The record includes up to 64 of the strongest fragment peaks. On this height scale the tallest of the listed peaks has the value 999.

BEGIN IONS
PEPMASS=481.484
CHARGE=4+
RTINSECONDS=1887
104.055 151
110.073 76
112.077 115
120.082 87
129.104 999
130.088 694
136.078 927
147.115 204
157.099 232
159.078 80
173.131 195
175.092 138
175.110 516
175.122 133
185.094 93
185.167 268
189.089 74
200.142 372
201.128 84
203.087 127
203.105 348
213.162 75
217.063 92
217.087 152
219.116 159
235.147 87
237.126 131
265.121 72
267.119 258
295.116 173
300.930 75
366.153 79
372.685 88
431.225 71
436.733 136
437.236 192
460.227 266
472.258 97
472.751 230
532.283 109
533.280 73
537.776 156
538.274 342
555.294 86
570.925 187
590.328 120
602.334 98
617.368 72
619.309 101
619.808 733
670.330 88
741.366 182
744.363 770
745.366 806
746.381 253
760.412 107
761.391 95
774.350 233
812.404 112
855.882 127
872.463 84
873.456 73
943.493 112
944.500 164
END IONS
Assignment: unidentified
Observed mass: 1921.907 Da

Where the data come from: The sample: material: bacterial cells; medium: meat simulation medium; time: exponential growth phase. The protein sample was treated with trypsin for digestion. Acquired on Q Exactive HF-X with HCD.